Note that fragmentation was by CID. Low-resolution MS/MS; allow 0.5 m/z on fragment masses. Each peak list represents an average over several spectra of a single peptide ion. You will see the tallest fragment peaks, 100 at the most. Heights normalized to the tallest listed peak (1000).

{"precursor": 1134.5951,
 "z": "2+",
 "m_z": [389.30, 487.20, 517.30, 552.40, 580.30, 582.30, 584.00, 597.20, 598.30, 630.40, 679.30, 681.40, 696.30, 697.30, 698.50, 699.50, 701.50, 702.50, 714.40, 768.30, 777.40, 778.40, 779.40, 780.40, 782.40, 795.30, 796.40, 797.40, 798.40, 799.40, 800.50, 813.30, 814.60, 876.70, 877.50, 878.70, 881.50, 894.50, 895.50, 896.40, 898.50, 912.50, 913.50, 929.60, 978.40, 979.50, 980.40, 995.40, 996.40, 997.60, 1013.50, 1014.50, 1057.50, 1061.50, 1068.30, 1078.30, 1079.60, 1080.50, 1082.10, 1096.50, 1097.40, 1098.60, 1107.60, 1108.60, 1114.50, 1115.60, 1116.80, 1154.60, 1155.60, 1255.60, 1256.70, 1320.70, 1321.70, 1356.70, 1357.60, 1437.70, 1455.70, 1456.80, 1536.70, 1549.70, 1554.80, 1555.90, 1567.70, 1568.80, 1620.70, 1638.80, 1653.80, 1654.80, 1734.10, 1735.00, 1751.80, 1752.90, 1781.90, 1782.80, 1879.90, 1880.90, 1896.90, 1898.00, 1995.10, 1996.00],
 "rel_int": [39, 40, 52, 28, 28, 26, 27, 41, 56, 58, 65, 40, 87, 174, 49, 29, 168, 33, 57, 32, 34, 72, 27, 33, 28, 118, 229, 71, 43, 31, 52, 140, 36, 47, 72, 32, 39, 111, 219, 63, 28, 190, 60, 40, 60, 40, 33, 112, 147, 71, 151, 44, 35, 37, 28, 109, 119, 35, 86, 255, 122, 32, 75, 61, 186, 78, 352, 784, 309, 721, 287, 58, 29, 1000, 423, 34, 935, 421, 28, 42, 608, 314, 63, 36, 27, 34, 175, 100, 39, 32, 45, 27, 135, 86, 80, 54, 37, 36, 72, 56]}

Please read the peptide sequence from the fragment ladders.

The precursor ion at m/z 1134.5951 carries charge 2+, so its neutral mass is 2267.176 Da.

The y ladder begins at 19.018 (water plus a proton) and is read from the C-terminus:
y? 389.30: +370.28 = a gap of unknown composition
y? 517.30: +128.00 = K/Q
y? 630.40: +113.10 = L/I
y? 701.50: +71.10 = A
y? 800.50: +99.00 = V
y? 929.60: +129.10 = E
y? 1057.50: +127.90 = K/Q
y? 1154.60: +97.10 = P
y? 1255.60: +101.00 = T
y? 1356.70: +101.10 = T
y? 1455.70: +99.00 = V
y? 1554.80: +99.10 = V
y? 1653.80: +99.00 = V
y? 1781.90: +128.10 = maybe K/Q, or A + G; order not shown
y? 1896.90: +115.00 = D
From the end of the y ladder to the whole peptide (MH+): 371.28 = a gap of unknown composition

The b ladder begins at 1.007 (a proton) and is read from the N-terminus:
b? 487.20: +486.19 = a gap of unknown composition
b? 714.40: +227.20 = maybe A + R, or K/Q + V, or L/I + N; order not shown
b? 813.30: +98.90 = V
b? 912.50: +99.20 = V
b? 1013.50: +101.00 = T
b? 1114.50: +101.00 = T
b? 1567.70: +453.20 = a gap of unknown composition
b? 1638.80: +71.10 = A
b? 1751.80: +113.00 = L/I
b? 1995.10: +243.30 = maybe D + K/Q, or E + N, or G + W, or R + S; order not shown
How far from the last b ion to MH+ minus water? 255.07 = maybe R + V; order not shown

Across the two ladders, b 1995.10 to the complement of y 389.30: 115.21 = D

These steps get as far as <371.28>D<128.10>VVVTTP(K/Q)EVAL(K/Q)D<255.07>, leaving the gaps open. Read L as L or I.

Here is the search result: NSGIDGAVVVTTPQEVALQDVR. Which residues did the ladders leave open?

371.28 Da is NSGI, whose residues add up to 371.180.
128.10 Da is GA, whose residues add up to 128.059.
255.07 Da is VR, whose residues add up to 255.170.
Whole peptide: calculated 2267.176 Da, measured 2267.176.

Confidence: 99%
Identified fragments:
389.30: y3
487.20: b5
517.30: y4
597.20: b7-H2O
598.30: b7-NH3
630.40: y5
696.30: b8-H2O
697.30: b8-NH3
701.50: y6
702.50: y6 M+1
714.40: b8
782.40: y7-H2O
795.30: b9-H2O
796.40: b9-NH3
797.40: b9-NH3 M+1
800.50: y7
813.30: b9
894.50: b10-H2O
895.50: b10-NH3
896.40: b10-NH3 M+1
912.50: b10
913.50: b10 M+1
929.60: y8
995.40: b11-H2O
996.40: b11-NH3
997.60: b11-NH3 M+1
1013.50: b11
1014.50: b11 M+1
1057.50: y9
1096.50: b12-H2O
1097.40: b12-H2O M+1
1114.50: b12
1115.60: b12 M+1
1154.60: y10
1155.60: y10 M+1
1255.60: y11
1256.70: y11 M+1
1356.70: y12
1357.60: y12 M+1
1437.70: y13-H2O
1455.70: y13
1456.80: y13 M+1
1536.70: y14-H2O
1549.70: b16-H2O
1554.80: y14
1555.90: y14 M+1
1567.70: b16
1568.80: b16 M+1
1620.70: b17-H2O
1638.80: b17
1653.80: y15
1654.80: y15 M+1
1751.80: b18
1752.90: b18 M+1
1781.90: y17
1782.80: y17 M+1
1896.90: y18
1898.00: y18 M+1
1995.10: b20
1996.00: b20 M+1